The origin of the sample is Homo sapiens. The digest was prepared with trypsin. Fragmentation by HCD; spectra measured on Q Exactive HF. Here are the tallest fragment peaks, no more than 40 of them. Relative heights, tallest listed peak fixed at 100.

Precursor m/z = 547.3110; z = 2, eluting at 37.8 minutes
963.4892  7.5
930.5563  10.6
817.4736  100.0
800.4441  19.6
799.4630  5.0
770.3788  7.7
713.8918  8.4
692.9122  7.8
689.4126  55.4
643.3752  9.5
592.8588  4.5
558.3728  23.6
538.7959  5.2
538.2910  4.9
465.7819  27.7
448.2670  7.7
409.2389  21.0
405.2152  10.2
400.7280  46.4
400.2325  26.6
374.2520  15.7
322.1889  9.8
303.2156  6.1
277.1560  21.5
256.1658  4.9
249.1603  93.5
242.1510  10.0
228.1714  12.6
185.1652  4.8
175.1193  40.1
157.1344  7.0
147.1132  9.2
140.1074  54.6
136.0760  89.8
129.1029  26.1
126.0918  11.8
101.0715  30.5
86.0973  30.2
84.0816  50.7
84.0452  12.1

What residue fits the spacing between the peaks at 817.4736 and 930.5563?
The gap amounts to 113.0827; the matching residue is leucine or isoleucine (L/I) at residue mass 113.0841.

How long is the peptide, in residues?
8 residues in total.

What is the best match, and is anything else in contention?
YLQMK(prop)AKR (probable, 90%)

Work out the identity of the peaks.
175.1193 (y1); 303.2156 (y2); 374.2520 (y3); 558.3728 (y4); 689.4126 (y5); 817.4736 (y6); 409.2389 (y6^2+); 930.5563 (y7); 465.7819 (y7^2+); 277.1560 (b2); 405.2152 (b3); 800.4441 (y6-17); 400.7280 (y6-17^2+); 249.1603 (a2); 538.7959 (precursor-17^2+); 228.1714 (int K(prop)A-28); 242.1510 (int LQ); 256.1658 (int K(prop)A); 84.0452 (Imm-Q-17); 84.0816 (Imm-K-17); 86.0973 (Imm-L/I); 101.0715 (Imm-Q); 136.0760 (Imm-Y)

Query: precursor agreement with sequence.
-3.6 ppm, based on a calculated m/z of 547.3130.

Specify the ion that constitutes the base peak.
The signal at m/z 817.4736 corresponds to y6, namely the last 6 residues (QMKAKR), charge 1+.

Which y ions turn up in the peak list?
y1, y2, y3, y4, y5, y6 and y7.